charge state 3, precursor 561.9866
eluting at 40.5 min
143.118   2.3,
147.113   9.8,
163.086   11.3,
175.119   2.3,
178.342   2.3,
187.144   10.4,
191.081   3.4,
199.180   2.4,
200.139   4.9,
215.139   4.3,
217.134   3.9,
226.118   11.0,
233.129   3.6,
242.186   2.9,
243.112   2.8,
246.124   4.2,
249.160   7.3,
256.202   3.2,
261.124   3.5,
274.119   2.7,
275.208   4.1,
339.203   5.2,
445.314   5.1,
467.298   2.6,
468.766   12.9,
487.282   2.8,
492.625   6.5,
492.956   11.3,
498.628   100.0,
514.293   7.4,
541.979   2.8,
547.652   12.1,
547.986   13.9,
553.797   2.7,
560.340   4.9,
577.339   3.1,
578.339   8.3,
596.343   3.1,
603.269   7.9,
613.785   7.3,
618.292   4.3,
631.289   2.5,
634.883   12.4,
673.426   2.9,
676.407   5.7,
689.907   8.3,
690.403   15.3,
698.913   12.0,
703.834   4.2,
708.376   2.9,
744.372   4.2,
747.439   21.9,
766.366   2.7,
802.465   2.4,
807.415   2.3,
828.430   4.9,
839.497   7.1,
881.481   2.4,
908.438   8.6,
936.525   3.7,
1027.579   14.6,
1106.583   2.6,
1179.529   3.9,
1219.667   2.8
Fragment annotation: 147.113 = y1; 163.086 = a1; 191.081 = b1; 275.208 = y2; 339.203 = int PQL; 445.314 = y4; 467.298 = int PQLK; 498.628 = y13^3+; 514.293 = y9^2+; 560.340 = y5; 578.339 = y10^2+; 634.883 = y11^2+; 673.426 = y6; 689.907 = y12-18^2+; 690.403 = y12-17^2+; 698.913 = y12^2+; 747.439 = y13^2+; 802.465 = y7; 1027.579 = y9
Assignment: (+43.01)-FPQLKPQEIDGIKK
Est. probability: 0.90
Modifications: carbamylation on the N-terminus
Error: +1.4 ppm
Residues the ladder does not order: P6-Q7, G11-I12

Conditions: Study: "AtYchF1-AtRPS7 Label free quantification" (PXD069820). The sample was taken from Arabidopsis thaliana. Recorded for this sample: material: whole seedlings; time: 11 days old. Peptides were generated by digestion with trypsin. Setup: Orbitrap Fusion Lumos, HCD.